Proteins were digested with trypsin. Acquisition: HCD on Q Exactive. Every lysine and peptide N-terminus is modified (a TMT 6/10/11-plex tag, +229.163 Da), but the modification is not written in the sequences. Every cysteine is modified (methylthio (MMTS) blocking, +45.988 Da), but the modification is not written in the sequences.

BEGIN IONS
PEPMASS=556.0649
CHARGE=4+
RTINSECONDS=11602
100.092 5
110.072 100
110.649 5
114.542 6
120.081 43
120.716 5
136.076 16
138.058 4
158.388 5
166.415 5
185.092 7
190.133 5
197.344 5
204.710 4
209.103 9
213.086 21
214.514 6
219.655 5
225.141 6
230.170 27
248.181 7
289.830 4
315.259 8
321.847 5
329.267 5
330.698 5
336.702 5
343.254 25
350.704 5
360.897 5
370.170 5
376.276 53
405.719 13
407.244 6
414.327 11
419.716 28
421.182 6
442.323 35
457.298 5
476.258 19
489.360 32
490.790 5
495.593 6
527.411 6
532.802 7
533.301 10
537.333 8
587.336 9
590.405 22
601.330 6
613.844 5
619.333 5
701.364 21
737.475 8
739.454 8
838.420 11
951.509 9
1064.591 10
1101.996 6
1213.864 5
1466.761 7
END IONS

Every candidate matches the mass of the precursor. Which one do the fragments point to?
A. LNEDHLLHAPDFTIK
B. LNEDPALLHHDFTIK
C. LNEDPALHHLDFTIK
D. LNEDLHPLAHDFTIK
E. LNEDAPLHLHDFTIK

LNEDHLLHAPDFTIK, listed as A.

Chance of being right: 0.99
What each peak is: imm(H) 110.072 | imm(F) 120.081 | PD-CO internal 185.092 | HA internal 209.103 | PD internal 213.086 | tag ion 230.170 | a1 315.259 | b1 343.254 | y1 376.276 | b5 2+ 419.716 | HAPD internal 421.182 | b2 457.298 | b6 2+ 476.258 | y2 489.360 | b11 3+ 495.593 | b7 2+ 532.802 | y3 590.405 | b8 2+ 601.330 | b4 701.364 | y4 737.475 | b5 838.420 | b6 951.509 | b7 1064.591 | b11-H2O 1466.761